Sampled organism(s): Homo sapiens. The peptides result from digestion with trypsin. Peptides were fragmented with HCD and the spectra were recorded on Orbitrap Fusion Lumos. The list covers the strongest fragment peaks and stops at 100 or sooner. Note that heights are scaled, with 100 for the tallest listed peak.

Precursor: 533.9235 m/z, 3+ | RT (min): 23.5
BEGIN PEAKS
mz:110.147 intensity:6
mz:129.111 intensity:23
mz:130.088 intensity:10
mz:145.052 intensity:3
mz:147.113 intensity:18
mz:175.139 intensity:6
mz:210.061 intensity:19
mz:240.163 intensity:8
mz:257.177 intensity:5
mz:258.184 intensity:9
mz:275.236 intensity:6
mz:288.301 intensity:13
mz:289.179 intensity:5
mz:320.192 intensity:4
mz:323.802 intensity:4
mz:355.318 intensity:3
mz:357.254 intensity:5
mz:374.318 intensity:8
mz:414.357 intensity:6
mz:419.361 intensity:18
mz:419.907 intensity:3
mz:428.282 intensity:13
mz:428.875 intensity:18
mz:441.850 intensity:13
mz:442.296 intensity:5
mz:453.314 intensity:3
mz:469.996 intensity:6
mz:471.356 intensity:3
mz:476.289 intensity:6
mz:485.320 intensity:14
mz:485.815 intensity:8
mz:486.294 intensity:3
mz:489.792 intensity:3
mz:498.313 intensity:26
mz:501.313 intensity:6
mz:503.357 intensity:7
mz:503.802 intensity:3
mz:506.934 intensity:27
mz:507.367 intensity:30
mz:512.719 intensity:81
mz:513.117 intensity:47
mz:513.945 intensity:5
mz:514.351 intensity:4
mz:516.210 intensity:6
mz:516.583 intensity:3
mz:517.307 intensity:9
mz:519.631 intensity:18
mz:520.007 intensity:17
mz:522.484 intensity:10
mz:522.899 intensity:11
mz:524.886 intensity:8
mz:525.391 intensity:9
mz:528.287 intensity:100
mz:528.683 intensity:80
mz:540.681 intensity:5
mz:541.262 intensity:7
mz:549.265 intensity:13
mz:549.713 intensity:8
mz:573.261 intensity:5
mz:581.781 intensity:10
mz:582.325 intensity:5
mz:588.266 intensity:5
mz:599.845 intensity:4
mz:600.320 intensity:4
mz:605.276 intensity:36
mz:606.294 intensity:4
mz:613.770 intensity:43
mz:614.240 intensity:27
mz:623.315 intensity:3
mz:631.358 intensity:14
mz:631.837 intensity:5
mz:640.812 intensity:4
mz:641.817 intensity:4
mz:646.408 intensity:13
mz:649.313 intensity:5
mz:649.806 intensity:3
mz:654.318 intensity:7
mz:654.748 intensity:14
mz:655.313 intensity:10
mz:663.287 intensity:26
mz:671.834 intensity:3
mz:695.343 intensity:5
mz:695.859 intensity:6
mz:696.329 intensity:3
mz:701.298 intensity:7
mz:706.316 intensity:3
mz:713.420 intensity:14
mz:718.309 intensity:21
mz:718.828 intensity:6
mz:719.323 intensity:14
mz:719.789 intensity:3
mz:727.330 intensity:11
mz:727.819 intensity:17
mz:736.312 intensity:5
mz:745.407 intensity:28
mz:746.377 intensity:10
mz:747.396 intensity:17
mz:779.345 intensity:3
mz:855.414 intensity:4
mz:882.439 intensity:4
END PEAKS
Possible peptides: {"[Carbamyl]-RM[Oxidation]EELHNQEVQK": 0.65, "something unlisted": 0.35}
Neutral mass: 1598.749 Da
Peak labels: b(9)++ (613.770), y(6) (745.407), b(10)++ (663.287), Imm-R (129.111), b(5) (718.309), y(1) (147.113), b(5) iso1 (719.323), y(5) (631.358), b(8)++ (549.265), b(11)++ (727.330), y(1)-NH3 (130.088), b(10)-H2O++ (654.318), b(5)-NH3 (701.298), b(11)-NH3++ (718.828), y(7) (882.439)